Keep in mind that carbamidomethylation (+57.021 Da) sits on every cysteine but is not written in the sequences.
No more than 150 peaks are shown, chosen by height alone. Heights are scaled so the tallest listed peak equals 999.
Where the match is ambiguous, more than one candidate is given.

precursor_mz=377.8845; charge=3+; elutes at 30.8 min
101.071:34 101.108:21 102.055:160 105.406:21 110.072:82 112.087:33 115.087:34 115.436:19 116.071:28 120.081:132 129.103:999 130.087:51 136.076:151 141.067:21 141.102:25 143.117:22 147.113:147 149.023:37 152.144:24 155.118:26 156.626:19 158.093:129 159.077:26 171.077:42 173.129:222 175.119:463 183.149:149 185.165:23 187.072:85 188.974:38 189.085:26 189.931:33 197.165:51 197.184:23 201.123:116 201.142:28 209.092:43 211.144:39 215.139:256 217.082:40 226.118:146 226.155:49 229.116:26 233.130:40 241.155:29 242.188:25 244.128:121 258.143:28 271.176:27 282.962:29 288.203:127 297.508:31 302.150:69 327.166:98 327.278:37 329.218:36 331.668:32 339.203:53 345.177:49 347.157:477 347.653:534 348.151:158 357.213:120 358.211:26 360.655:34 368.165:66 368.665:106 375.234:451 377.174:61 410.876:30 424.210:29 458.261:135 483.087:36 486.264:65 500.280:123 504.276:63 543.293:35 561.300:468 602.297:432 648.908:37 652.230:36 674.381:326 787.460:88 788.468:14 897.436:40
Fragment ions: 175.119 (y1), 288.203 (y2), 375.234 (y3), 504.276 (y4), 561.300 (y5), 674.381 (y6), 787.460 (y7), 217.082 (b2), 345.177 (b3), 458.261 (b4), 158.093 (y1-NH3), 271.176 (y2-NH3), 358.211 (y3-NH3), 486.264 (y4-H2O), 244.128 (y4-NH3++), 543.293 (y5-H2O), 327.166 (b3-H2O), 189.085 (a2), 357.213 (internal DKI), 101.108 (imm K), 102.055 (imm E), 112.087 (imm R-NH3), 788.468 (y7 iso1)
Shortlist:
#1 TDKIIGESIR [high, 99%]
Modifications: none | Error: +1.9 ppm | Matched intensity: 34% | Bonds covered: 8 of 9 | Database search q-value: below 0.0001 | Order not fixed by the main ion series: T1-D2

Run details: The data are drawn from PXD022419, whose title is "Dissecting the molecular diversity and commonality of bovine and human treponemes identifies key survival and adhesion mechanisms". The sample: material: cell pellet. Protease used: trypsin. Instrument used: Q Exactive.